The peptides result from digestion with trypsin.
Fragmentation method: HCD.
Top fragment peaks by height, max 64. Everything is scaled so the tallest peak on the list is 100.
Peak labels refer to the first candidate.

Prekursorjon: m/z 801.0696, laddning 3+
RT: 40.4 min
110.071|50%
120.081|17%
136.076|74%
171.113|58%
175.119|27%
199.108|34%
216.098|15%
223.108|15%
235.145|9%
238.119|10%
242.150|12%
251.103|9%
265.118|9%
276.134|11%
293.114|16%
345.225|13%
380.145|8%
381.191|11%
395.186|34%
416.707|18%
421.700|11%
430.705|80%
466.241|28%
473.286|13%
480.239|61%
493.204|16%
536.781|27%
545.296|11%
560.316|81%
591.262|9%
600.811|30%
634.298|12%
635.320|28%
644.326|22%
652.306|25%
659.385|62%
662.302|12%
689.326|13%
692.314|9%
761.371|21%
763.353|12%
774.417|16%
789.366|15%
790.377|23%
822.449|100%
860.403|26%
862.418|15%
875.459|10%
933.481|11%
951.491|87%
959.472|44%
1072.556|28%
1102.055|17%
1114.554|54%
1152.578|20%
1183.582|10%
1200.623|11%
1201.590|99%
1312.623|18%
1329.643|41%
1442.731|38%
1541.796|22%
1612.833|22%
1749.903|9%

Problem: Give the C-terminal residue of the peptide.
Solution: Arginine, R.

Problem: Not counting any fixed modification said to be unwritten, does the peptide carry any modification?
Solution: No, none.

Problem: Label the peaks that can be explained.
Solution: {"175.119": "y1 +R", "345.225": "y3 +GL", "473.286": "y4 +Q", "560.316": "y5 +S", "659.385": "y6 +V", "822.449": "y7 +Y", "951.491": "y8 +E", "1114.554": "y9 +Y", "1201.590": "y10 +S", "1329.643": "y11 +Q", "1442.731": "y12 +L", "1541.796": "y13 +V", "1612.833": "y14 +A", "1749.903": "y15 +H", "875.459": "y15++", "1102.055": "y20++", "1152.578": "y21++ +T", "199.108": "b2 +PT", "652.306": "b7", "789.366": "b8 +H", "395.186": "b8++", "860.403": "b9 +A", "430.705": "b9++", "959.472": "b10 +V", "480.239": "b10++", "1072.556": "b11 +L", "536.781": "b11++", "1200.623": "b12 +Q", "600.811": "b12++", "644.326": "b13++ +S", "790.377": "b15++ +YE", "933.481": "y8-H2O", "1312.623": "y11-NH3", "238.119": "b3-H2O", "634.298": "b7-H2O", "421.700": "b9-H2O++", "1183.582": "b12-NH3", "635.320": "b13-H2O++", "171.113": "a2", "761.371": "a8", "216.098": "internal QS", "223.108": "internal SY-CO", "242.150": "internal LQ", "251.103": "internal SY", "265.118": "internal YE-CO", "293.114": "internal YE", "380.145": "internal SYE", "110.071": "H immonium", "136.076": "Y immonium"}

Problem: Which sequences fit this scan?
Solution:
1) PTGTGTHHAVLQSYEYVSQGLR | 0.99

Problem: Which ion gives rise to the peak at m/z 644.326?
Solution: The identity of the m/z 644.326 peak is b13++: the first 13 residues (PTGTGTHHAVLQS), charge 2+.

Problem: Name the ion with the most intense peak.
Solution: Peak m/z 822.449 -> y7: the last 7 residues (YVSQGLR), charge 1+.

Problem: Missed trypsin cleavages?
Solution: No.